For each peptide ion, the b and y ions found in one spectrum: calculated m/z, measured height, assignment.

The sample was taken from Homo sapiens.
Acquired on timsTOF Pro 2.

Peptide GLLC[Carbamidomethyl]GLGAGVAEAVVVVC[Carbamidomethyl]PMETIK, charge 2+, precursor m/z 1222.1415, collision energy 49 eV
361.24|18 "y3"
444.23|58 "b4"
501.25|89 "b5"
614.33|37 "b6"
671.35|39 "b7"
718.38|37 "y6"
742.39|82 "b8"
799.41|40 "b9"
878.41|95 "y7"
898.48|79 "b10"
969.52|35 "b11"
977.48|42 "y8"
1076.55|19 "y9"
1098.56|18 "b12"
1169.60|100 "b13"
1175.62|63 "y10"
1268.67|44 "b14"
1274.68|79 "y11"
1345.72|25 "y12"
1367.74|18 "b15"
1466.80|18 "b16"
1474.76|44 "y13"
1545.80|18 "y14"

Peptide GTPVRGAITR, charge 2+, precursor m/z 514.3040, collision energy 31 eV
389.25|37 "y3"
460.29|57 "y4"
511.30|28 "b5"
517.31|100 "y5"
568.32|67 "b6"
639.36|40 "b7"
673.41|11 "y6"
752.44|62 "b8"
772.48|36 "y7"
853.49|35 "b9"
869.53|55 "y8"

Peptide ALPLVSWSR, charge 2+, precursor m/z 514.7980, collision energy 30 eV
262.15|32 "y2"
282.18|9 "b3"
448.23|22 "y3"
535.26|100 "y4"
634.33|94 "y5"
747.41|23 "y6"
844.47|17 "y7"

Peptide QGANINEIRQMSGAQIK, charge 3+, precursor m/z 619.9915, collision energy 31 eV
260.20|87 "y2"
509.78|18 "y9^2"
516.31|78 "y5"
566.32|95 "y10^2"
603.35|20 "y6"
630.84|40 "y11^2"
687.86|92 "y12^2"
744.40|80 "y13^2"
801.43|100 "y14^2"
865.45|22 "y16^2"
1124.58|20 "b10"
1342.65|57 "b12"
1374.72|17 "y12"

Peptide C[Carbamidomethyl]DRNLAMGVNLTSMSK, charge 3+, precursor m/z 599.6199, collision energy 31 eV
452.22|73 "y4"
659.29|24 "b5"
666.35|93 "y6"
730.33|100 "b6"
780.39|89 "y7"
918.39|44 "b8"
936.48|24 "y9"

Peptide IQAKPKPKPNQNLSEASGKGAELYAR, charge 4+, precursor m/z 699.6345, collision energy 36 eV
454.25|26 "y8^2"
522.30|28 "y4"
561.80|23 "y11^2"
626.32|12 "y12^2"
651.35|37 "y5"
669.84|69 "y13^2"
672.89|31 "b12^2"
722.38|11 "y6"
726.38|31 "y14^2"
779.40|38 "y7"
891.58|22 "b8"
904.45|100 "y17^2"
952.98|41 "y18^2"
964.52|35 "y9"
1065.55|50 "y20^2"
1122.59|10 "y11"
1338.66|20 "y13"
1693.85|38 "y16"

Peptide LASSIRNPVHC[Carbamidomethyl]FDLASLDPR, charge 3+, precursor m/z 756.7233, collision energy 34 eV
272.17|82 "y2"
538.30|15 "b10^2"
618.32|65 "b11^2"
628.38|34 "b6"
658.35|57 "y6"
691.85|100 "b12^2"
742.42|34 "b7"
749.37|16 "b13^2"
771.44|38 "y7"
805.91|56 "b14^2"
841.43|16 "b15^2"
884.94|97 "b16^2"
886.46|66 "y8"
938.54|15 "b9"
955.49|56 "y16^2"
999.00|82 "b18^2"
999.00|16 "y17^2"
1042.52|74 "y18^2"
1382.70|34 "b12"

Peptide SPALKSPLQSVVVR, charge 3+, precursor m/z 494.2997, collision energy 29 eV
256.13|35 "b3"
274.19|15 "y2"
341.20|40 "b7^2"
369.21|26 "b4"
373.26|87 "y3"
449.28|48 "y8^2"
472.32|44 "y4"
492.80|48 "y9^2"
497.31|38 "b5"
556.84|64 "y10^2"
559.36|100 "y5"
584.34|54 "b6"
648.90|12 "y12^2"
681.39|14 "b7"
687.41|36 "y6"
800.50|13 "y7"
897.55|32 "y8"
984.58|13 "y9"
1009.57|52 "b10"

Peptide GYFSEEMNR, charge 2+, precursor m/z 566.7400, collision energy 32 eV
289.16|18 "y2"
368.16|9 "b3"
420.20|17 "y3"
549.24|65 "y4"
584.24|16 "b5"
678.29|69 "y5"
765.32|100 "y6"
912.39|90 "y7"

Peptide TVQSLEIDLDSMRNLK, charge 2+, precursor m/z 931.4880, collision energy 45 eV
329.18|67 "b3"
374.24|29 "y3"
416.21|83 "b4"
529.30|100 "b5"
530.34|65 "y4"
658.34|83 "b6"
661.38|15 "y5"
748.41|83 "y6"
863.44|58 "y7"
886.45|69 "b8"
976.52|78 "y8"
999.54|42 "b9"
1091.55|82 "y9"
1114.56|32 "b10"
1204.64|26 "y10"
1333.68|44 "y11"
1446.76|13 "y12"
1533.79|17 "y13"
1661.85|53 "y14"

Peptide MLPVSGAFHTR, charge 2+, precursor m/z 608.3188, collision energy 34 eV
413.23|8 "y3"
560.29|39 "y4"
631.33|20 "y5"
688.35|43 "y6"
775.38|100 "y7"
874.45|31 "y8"
971.51|87 "y9"

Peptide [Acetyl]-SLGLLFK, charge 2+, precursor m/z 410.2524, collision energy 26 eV
294.18|32 "y2"
300.16|18 "b3"
407.27|100 "y3"
520.35|60 "y4"
690.45|14 "y6"

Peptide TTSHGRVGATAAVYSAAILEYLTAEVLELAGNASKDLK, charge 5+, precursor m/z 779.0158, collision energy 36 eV
260.20|32 "y2"
484.75|11 "b10^2"
503.32|23 "y4"
508.79|9 "y10^2"
520.27|44 "b11^2"
555.79|89 "b12^2"
573.31|51 "y11^2"
590.35|47 "y5"
605.32|100 "b13^2"
686.85|60 "b14^2"
730.37|56 "b15^2"
739.38|37 "b7"
765.89|22 "b16^2"
775.43|10 "y7"
779.43|11 "y15^2"
796.41|23 "b8"
801.41|81 "b17^2"
829.95|23 "y16^2"
832.45|39 "y8"
857.95|18 "b18^2"
867.44|9 "b9"
886.49|34 "y17^2"
903.49|30 "y9"
914.49|26 "b19^2"
968.03|20 "y18^2"
1016.57|10 "y10"
1032.55|23 "y19^2"
1089.09|53 "y20^2"
1110.57|9 "b12"
1145.62|9 "y11"
1145.63|20 "y21^2"
1209.63|31 "b13"
1258.70|9 "y12"
1357.77|46 "y13"
1486.81|26 "y14"
1558.82|18 "b31^2"
1658.90|11 "y16"

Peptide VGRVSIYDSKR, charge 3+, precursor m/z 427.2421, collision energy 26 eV
303.21|26 "y2"
390.25|54 "y3"
412.27|11 "b4"
499.30|74 "b5"
505.27|100 "y4"
590.83|64 "y10^2"
612.38|70 "b6"
668.34|39 "y5"
775.45|18 "b7"
890.47|5 "b8"